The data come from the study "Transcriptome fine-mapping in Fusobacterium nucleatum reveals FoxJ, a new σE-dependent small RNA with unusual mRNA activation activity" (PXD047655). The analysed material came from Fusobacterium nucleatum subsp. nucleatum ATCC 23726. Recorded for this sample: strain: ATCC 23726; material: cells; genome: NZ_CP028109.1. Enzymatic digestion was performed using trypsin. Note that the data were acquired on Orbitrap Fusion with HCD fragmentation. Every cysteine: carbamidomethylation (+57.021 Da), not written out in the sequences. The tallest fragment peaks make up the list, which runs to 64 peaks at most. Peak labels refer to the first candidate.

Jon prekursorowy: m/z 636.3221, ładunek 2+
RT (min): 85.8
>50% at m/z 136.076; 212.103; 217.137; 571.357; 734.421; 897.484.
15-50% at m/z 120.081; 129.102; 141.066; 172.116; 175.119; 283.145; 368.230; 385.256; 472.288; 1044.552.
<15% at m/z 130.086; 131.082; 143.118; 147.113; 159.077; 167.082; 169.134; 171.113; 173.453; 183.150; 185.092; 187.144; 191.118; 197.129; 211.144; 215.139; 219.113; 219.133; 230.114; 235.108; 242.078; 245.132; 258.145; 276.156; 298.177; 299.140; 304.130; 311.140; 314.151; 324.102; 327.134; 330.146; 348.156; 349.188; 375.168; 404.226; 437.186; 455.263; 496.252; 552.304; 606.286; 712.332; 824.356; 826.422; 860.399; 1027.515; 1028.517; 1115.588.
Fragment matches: 147.113 (y1+); 276.156 (y2+); 552.304 (y4+); 712.332 (y5+); 1027.515 (y8+); 245.132 (b2+); 129.102 (y1-H2O+); 130.086 (y1-NH3+); 258.145 (y2-H2O+); 348.156 (y5-NH3++); 217.137 (a2+); 136.076 (immonium Y)
Candidate: MITTLCYLEK
Conf.: almost certain
Mods: only the fixed ones
Monoisotopic mass: 1270.6301 Da
Precursor mass error: -0.4 ppm
Intensity explained: 20%
Backbone bonds with an ion: 5 of 9
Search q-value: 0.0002
Order not shown by the fragments: M1-I2, T3-L5, Y7-L8